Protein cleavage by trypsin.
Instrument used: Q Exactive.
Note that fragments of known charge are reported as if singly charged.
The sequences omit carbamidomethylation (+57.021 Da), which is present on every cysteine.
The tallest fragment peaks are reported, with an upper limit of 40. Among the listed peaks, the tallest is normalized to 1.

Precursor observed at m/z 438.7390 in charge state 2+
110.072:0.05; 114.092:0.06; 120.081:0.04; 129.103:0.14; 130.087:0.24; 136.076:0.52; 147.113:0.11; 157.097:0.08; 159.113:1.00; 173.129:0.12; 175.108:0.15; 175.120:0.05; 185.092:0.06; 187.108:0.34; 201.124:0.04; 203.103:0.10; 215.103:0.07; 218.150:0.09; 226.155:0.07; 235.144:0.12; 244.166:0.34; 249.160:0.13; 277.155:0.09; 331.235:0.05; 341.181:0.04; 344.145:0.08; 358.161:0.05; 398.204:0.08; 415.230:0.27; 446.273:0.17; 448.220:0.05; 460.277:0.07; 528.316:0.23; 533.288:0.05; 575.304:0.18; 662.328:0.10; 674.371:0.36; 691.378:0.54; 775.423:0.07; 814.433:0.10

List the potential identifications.
1. TTVDELAK (confidence 99%)

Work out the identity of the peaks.
147.113	y1
218.150	y2
331.235	y3
460.277	y4
575.304	y5
674.371	y6
775.423	y7
203.103	b2
129.103	y1-H2O
130.087	y1-NH3
201.124	y2-NH3
185.092	b2-H2O
175.108	a2
344.145	int VDE
358.161	int DEL

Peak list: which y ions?
y1, y2, y3, y4, y5, y6 and y7.

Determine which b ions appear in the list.
b2.

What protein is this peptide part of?
Expression site-associated gene 6 (ESAG6) protein (Tb427.BES28.4, B3GVH1), residues 307 to 314; number of other genes with the same peptide: 14.

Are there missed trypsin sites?
It has none.